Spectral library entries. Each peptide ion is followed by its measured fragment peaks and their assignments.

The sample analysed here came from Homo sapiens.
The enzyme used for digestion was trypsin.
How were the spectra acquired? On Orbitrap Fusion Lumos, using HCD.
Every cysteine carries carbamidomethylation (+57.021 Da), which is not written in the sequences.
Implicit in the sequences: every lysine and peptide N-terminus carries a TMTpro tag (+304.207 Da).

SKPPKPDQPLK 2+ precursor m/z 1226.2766
136.251; 3.6%
136.307; 3.3%
178.407; 100.0%
178.413; 11.9%
178.416; 4.2%
180.888; 1.6%
184.781; 1.4%
230.170; 8.8%
232.176; 2.0%
233.180; 3.9%
242.490; 1.3%
268.426; 1.6%
270.133; 1.3%
278.396; 1.4%
280.520; 1.3%
305.214; 8.2% = cleaved tag
323.082; 1.5%
375.973; 1.3%
388.288; 10.2%
392.246; 6.7% = b_1
451.320; 18.2% = y_1
530.362; 1.5% = internal KP
598.663; 1.4%
627.415; 4.7% = internal KPP
645.389; 1.4% = internal KPD
661.458; 23.2% = y_3
725.983; 4.3% = b_5++
747.411; 2.0%
771.505; 5.5% = y_4-H2O
772.490; 13.4% = y_4-NH3
789.515; 15.3% = y_4
795.554; 1.9%
796.553; 8.2% = a_2
806.538; 6.3% = b_2-H2O
814.505; 14.5% = y_9++
823.544; 2.4%
824.549; 40.2% = b_2
831.529; 1.5%
832.022; 11.4% = b_7++
839.494; 12.7% = internal PPKPD
843.046; 1.3%
896.052; 8.3% = b_8++
902.524; 1.3%
921.603; 3.4% = b_3
929.502; 2.5%
944.577; 1.3% = b_9++
967.554; 6.0% = internal PPKPDQ
992.629; 1.3%
1000.592; 1.8%
1001.120; 7.4% = b_10++
1001.596; 32.3% = y_6
1012.306; 1.2%
1030.658; 7.4% = y_10++
1035.684; 2.7%
1059.718; 2.3% = internal KPPK
1074.175; 6.0%
1092.465; 1.3%
1110.183; 1.9%
1111.693; 2.6%
1177.690; 3.7%
1185.152; 1.6%
1194.150; 14.0%
1195.107; 2.1%
1217.271; 8.7% = parent-H2O++
1271.809; 2.0%
1289.832; 2.1%
1292.464; 1.5%
1295.841; 2.5%
1296.828; 2.0%
1395.827; 1.6%
1421.266; 1.6%
1422.960; 7.1% = a_5
1433.890; 4.9% = y_7
1449.957; 2.2%
1450.957; 32.7% = b_5
1466.865; 4.3%
1470.878; 1.9%
1471.876; 3.6%
1472.882; 4.5%
1501.905; 2.6%
1502.905; 2.8%
1505.911; 2.3%
1507.923; 2.3%
1508.922; 2.6%
1530.950; 6.2% = y_8
1582.320; 1.3%
1609.983; 1.5% = y_9-H2O
1620.951; 1.3%
1624.847; 1.8%
1627.007; 3.2%
1628.002; 46.6% = y_9
1628.854; 1.6%
1640.885; 1.7%
1662.026; 2.4%
1663.036; 27.8% = b_7
1764.120; 1.5%
1791.091; 7.7% = b_8
1821.750; 2.0%
1821.959; 3.5%
1843.092; 1.7%
Estimated confidence: 0.99

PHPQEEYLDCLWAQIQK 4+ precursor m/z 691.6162
110.071; 2.5% = imm. H
159.092; 100.0% = imm. W
170.060; 3.2%
178.403; 10.2%
178.410; 58.6%
183.077; 4.6%
187.087; 4.2%
197.129; 6.3%
200.103; 9.0% = internal AQ
214.155; 4.1% = internal QI-CO
226.118; 3.1% = internal PQ
230.129; 3.6% = internal WA-CO
230.170; 5.5%
233.180; 2.6%
242.150; 3.5% = internal QI
258.124; 6.6% = internal WA
274.122; 2.8% = internal CL
276.065; 3.2% = internal DC
281.188; 5.9%
281.680; 8.4% = y_2-NH3++
290.193; 2.9% = y_2++
298.140; 3.6%
305.215; 5.5% = cleaved tag
313.187; 2.5% = internal AQI
369.155; 3.1%
382.722; 5.1% = b_4++
386.182; 5.5% = internal WAQ
388.288; 6.4%
389.149; 4.8% = internal LDC
401.759; 6.0%
433.246; 2.5%
447.244; 5.6% = b_5++
450.317; 3.1%
451.320; 64.5% = y_1
468.622; 3.5%
477.953; 4.2%
495.246; 3.0%
497.767; 2.8%
510.977; 2.5%
511.331; 6.2% = a_2
511.765; 29.9% = b_6++
539.326; 39.1% = b_2
550.387; 2.5%
561.368; 7.0% = y_2-H2O
562.352; 23.0% = y_2-NH3
578.375; 2.4%
579.299; 9.5%
579.379; 87.6% = y_2
584.293; 2.7% = b_7-H2O++
593.297; 62.6% = b_7++
624.968; 9.5%
625.303; 14.7%
635.840; 4.5%
649.839; 40.2% = b_8++
668.290; 2.3%
670.727; 2.7%
682.881; 8.4%
684.937; 2.9%
698.347; 2.3% = b_9-H2O++
698.841; 2.6% = b_9-NH3++
707.352; 74.7% = b_9++
715.865; 13.5%
715.926; 2.4%
716.426; 2.6%
732.855; 2.5%
741.363; 2.9%
741.863; 73.2%
757.360; 2.9%
764.438; 3.9% = b_4
773.369; 37.9%
784.407; 2.6%
787.367; 65.6% = b_10++
798.404; 26.7%
803.493; 11.0% = y_4-NH3
820.521; 18.3% = y_4
829.911; 7.7%
834.903; 3.0% = b_11-H2O++
843.909; 21.8% = b_11++
856.522; 4.1%
872.420; 5.8%
872.921; 7.1%
874.533; 4.1% = y_5-NH3
875.377; 3.4%
891.557; 12.4% = y_5
893.480; 2.5% = b_5
914.954; 3.3%
937.450; 3.4%
972.466; 4.8% = b_13++
1007.409; 2.5%
1022.521; 5.1% = b_6
1035.405; 2.8%
1122.556; 2.8%
1185.583; 4.6% = b_7
1298.668; 5.2% = b_8
1413.695; 6.4% = b_9
1482.714; 2.3%
1483.716; 2.5%
1573.724; 2.5% = b_10
1686.806; 3.1% = b_11
1822.258; 3.9%
Estimated confidence: 0.99

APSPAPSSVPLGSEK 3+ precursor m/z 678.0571
139.087; 1.4%
141.102; 1.3% = internal PA-CO
157.097; 2.1% = internal PS-CO
167.081; 2.6% = internal PS-H2O
169.097; 1.4% = internal PA
175.119; 3.1%
178.400; 2.4%
178.404; 25.3%
178.411; 50.0%
178.416; 2.6%
183.149; 17.0% = internal PL-CO
185.092; 5.8% = internal PS
211.144; 6.5% = internal PL
230.170; 3.3%
236.103; 30.6%
254.114; 24.6% = internal PSS-H2O
268.166; 3.6% = internal PLG
272.124; 3.4% = internal PSS
305.214; 2.9% = cleaved tag
315.201; 3.0%
320.193; 7.9%
325.187; 4.6%
329.198; 3.0%
335.171; 2.0%
343.198; 3.0%
348.257; 2.4% = a_1
353.182; 9.7% = internal PSPA
355.197; 1.5% = internal PLGS
355.711; 1.2%
364.717; 8.6%
371.193; 1.4% = internal PSSV
375.248; 1.2%
376.252; 24.6% = b_1
388.288; 1.3%
404.193; 1.7%
413.244; 3.3%
419.254; 1.3% = y_5++
422.204; 1.4%
447.754; 1.4%
451.320; 18.0% = y_1
456.760; 2.0%
458.775; 2.3% = y_6-H2O++
466.229; 1.3%
467.780; 28.6% = y_6++
482.265; 3.3%
484.240; 2.0% = internal PLGSE
491.270; 3.4%
510.799; 4.2%
521.271; 1.2%
540.805; 1.6%
542.326; 12.8% = b_3-H2O
559.332; 1.3%
560.337; 27.0% = b_3
580.363; 7.9% = y_2
595.389; 1.6%
656.371; 9.9%
656.706; 16.7%
667.395; 13.0% = y_3
695.372; 1.6%
698.372; 1.6%
698.873; 1.7%
700.431; 8.1% = a_5
706.405; 2.8% = y_4-H2O
710.417; 1.5% = b_5-H2O
723.367; 1.4%
723.414; 1.9%
724.416; 36.6% = y_4
727.424; 3.9%
728.374; 1.2%
728.426; 100.0% = b_5
796.931; 1.4%
819.491; 1.3% = y_5-H2O
837.500; 12.4% = y_5
847.483; 1.1%
903.487; 3.0%
903.986; 4.3%
906.494; 5.4%
912.510; 2.6% = b_7
916.542; 4.8% = y_6-H2O
928.742; 1.4%
933.550; 3.5%
934.552; 91.5% = y_6
935.984; 1.7%
937.991; 1.8%
939.493; 1.4%
963.522; 1.4%
971.547; 2.1% = a_8
981.531; 17.6% = b_8-H2O
999.542; 7.3% = b_8
1020.589; 1.3%
1033.617; 1.4% = y_7
1052.605; 1.2%
1070.615; 4.5% = a_9
1080.599; 4.6% = b_9-H2O
1098.610; 11.2% = b_9
1304.740; 1.4% = y_10
1395.731; 2.8%
1820.226; 1.4%
1820.435; 1.4%
1886.379; 1.1%
Estimated confidence: 0.99

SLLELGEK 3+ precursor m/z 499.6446
110.071; 1.7%
120.081; 6.4%
136.075; 1.2%
141.066; 3.5%
143.118; 1.4% = internal LG-CO
159.076; 4.2% = internal GE-CO
170.044; 2.0%
171.113; 3.5% = internal LG
178.406; 26.7%
178.413; 7.4%
178.416; 1.2%
187.071; 6.0% = internal GE
197.128; 2.3%
201.123; 1.0%
215.139; 4.5% = internal LE-CO
225.123; 2.8% = internal LE-H2O
226.163; 2.0% = y_1++
230.170; 5.9%
233.180; 2.1%
243.134; 4.1% = internal LE
281.679; 10.2% = y_2-H2O++
300.155; 1.6% = internal ELG
305.214; 7.8% = cleaved tag
309.711; 1.5%
360.235; 1.0%
374.235; 3.6%
388.288; 4.0%
392.246; 17.0% = b_1
404.283; 1.3%
418.299; 1.0%
450.318; 1.5%
451.320; 57.1% = y_1
463.283; 2.1%
477.336; 5.8% = a_2
487.320; 4.9% = b_2-H2O
501.336; 1.4%
504.329; 1.7%
505.331; 56.0% = b_2
508.342; 2.1%
562.352; 5.5% = y_2-H2O
576.367; 4.2%
580.363; 25.5% = y_2
590.420; 5.7% = a_3
600.403; 1.0% = b_3-H2O
617.414; 1.7%
618.415; 55.3% = b_3
619.374; 6.5% = y_3-H2O
634.375; 2.2%
636.381; 1.9%
637.384; 69.0% = y_3
719.462; 9.9% = a_4
729.446; 1.4% = b_4-H2O
746.455; 2.9%
747.457; 100.0% = b_4
749.420; 1.9%
750.468; 8.7% = y_4
804.479; 4.3%
860.541; 2.8% = b_5
861.498; 1.3% = y_5-H2O
879.511; 1.7% = y_5
917.562; 2.9% = b_6
Estimated confidence: 0.99